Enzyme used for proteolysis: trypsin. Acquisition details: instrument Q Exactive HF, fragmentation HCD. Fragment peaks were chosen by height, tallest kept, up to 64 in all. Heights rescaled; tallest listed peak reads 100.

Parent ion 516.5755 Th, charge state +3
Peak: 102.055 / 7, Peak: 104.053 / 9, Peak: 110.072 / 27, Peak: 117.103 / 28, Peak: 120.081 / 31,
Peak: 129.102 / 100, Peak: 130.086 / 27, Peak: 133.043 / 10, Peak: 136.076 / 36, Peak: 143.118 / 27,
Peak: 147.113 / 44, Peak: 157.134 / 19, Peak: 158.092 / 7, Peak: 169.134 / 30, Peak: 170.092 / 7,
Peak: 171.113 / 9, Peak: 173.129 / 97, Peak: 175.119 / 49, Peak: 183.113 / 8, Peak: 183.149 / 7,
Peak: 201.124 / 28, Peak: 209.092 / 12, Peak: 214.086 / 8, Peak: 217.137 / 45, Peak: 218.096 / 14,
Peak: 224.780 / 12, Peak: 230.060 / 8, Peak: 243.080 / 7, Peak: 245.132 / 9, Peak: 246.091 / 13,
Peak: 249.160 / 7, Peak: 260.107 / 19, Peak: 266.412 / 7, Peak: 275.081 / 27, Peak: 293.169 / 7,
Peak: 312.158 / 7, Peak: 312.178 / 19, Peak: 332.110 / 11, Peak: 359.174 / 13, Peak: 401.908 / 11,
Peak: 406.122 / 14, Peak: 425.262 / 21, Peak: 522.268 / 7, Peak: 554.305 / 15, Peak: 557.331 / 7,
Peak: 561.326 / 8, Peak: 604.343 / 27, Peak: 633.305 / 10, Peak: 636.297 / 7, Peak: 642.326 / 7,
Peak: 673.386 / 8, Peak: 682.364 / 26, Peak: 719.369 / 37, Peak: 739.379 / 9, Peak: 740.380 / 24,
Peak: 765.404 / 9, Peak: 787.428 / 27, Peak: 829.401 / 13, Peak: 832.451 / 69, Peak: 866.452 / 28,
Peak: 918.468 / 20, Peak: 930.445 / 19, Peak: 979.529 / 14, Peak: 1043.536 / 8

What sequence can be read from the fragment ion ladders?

With a charge of 3+, the precursor at m/z 516.5755 amounts to 1546.705 Da as a neutral molecule.

For the y series, read from the C-terminus and start from water plus a proton (19.018):
y1 175.119: +156.101 = R
y2 312.178: +137.059 = H
y3 425.262: +113.084 = L/I
y4 554.305: +129.043 = E
y5 682.364: +128.059 = Q
y6 829.401: +147.037 = M(+15.99)
y7 930.445: +101.044 = T
y8 1043.536: +113.091 = L/I
Between the last y ion and the whole peptide (MH+): 504.18 = an open gap

The steps fix [gap 504.18]LTM[+15.9949]QELHR, where a mass stands for residues that they leave open. I and L are not distinguished.

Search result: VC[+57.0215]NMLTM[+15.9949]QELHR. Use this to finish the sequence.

VC[+57.0215]NM weighs 504.182, for the gap of 504.18.
Total: 1546.705 Da calculated, 1546.705 Da from the precursor.

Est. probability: 0.99
What each peak is: {"102.055": "Imm-E", "104.053": "Imm-M", "110.072": "Imm-H", "133.043": "Imm-C(cam)", "158.092": "y1-NH3+", "175.119": "y1+", "260.107": "b2+", "312.178": "y2+", "425.262": "y3+", "522.268": "y8++", "554.305": "y4+", "636.297": "y10-NH3++", "682.364": "y5+", "765.404": "y6-CH4SO+", "829.401": "y6+", "866.452": "y7-CH4SO+", "930.445": "y7+", "979.529": "y8-CH4SO+", "1043.536": "y8+"}